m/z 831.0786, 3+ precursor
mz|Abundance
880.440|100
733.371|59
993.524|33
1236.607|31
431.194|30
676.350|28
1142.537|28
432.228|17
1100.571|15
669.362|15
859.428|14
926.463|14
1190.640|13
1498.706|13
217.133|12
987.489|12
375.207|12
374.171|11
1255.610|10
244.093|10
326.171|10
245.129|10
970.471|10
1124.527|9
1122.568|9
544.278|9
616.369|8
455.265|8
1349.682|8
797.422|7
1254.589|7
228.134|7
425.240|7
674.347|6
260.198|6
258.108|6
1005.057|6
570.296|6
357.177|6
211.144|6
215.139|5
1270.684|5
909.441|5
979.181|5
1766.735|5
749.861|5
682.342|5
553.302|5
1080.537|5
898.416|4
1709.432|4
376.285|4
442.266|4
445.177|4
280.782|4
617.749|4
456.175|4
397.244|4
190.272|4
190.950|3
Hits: {"PFPLDVQESELNEIFGPFGPMK": 0.99}
Chemical formula: C116H171N25O34S | Bond coverage: 15 of 21 | Protein: Serine/arginine (SR)-type shuttling mRNA binding protein NPL3 (NPL3, Q01560) | Protein positions: 131-152 | Observed mass: 2490.214 Da
Peak assignments: 375.21: y3 | 432.23: y4 | 676.35: y6 | 733.37: y7 | 880.44: y8 | 993.52: y9 | 1122.57: y10 | 1236.61: y11 | 245.13: b2 | 455.27: b4 | 570.30: b5 | 669.36: b6 | 797.42: b7 | 926.46: b8 | 1142.54: b10 | 1498.71: b13 | 909.44: b8-17 | 1124.53: b10-18 | 217.13: a2 | 211.14: int. PL | 228.13: int. VQ | 244.09: int. NE | 258.11: int. QE | 326.17: int. PLD | 357.18: int. VQE | 425.24: int. PLDV | 553.30: int. PLDVQ | 682.34: int. PLDVQE

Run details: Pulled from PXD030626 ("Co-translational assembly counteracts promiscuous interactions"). The specimen is from Saccharomyces cerevisiae. Conditions of this sample: material: affinity pull-down eluate. Digestion was done with trypsin. Instrument: Orbitrap Fusion Lumos. Multiply charged fragments may be listed at their singly charged m/z, since the data were charge-deconvoluted.